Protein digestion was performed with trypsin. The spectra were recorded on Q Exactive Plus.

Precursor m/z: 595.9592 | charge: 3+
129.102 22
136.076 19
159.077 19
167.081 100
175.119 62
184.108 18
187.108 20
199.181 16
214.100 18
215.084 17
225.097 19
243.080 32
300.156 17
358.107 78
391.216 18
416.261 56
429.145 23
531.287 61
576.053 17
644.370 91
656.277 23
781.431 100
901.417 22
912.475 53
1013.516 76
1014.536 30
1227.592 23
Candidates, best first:
1. QMDAIDVTMHLDQLR (99%)
Mods: none
Elemental formula: C74H124N22O25S2
Calculated monoisotopic mass: 1784.8549 Da
Precursor mass error: +0.5 ppm
Bonds covered: 8 of 14
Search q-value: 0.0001
Order not shown by the fragments: Q1-I5, D6-V7, Q13-L14
Ions assigned:
* 175.119 = y1 +R
* 416.261 = y3 +QL
* 531.287 = y4 +D
* 644.370 = y5 +L
* 781.431 = y6 +H
* 391.216 = y6^2
* 912.475 = y7 +M
* 1013.516 = y8 +T
* 1227.592 = y10 +DV
* 243.080 = b2-NH3
* 358.107 = b3-NH3
* 429.145 = b4-NH3
* 656.277 = b6-H2O
* 300.156 = int(DAI)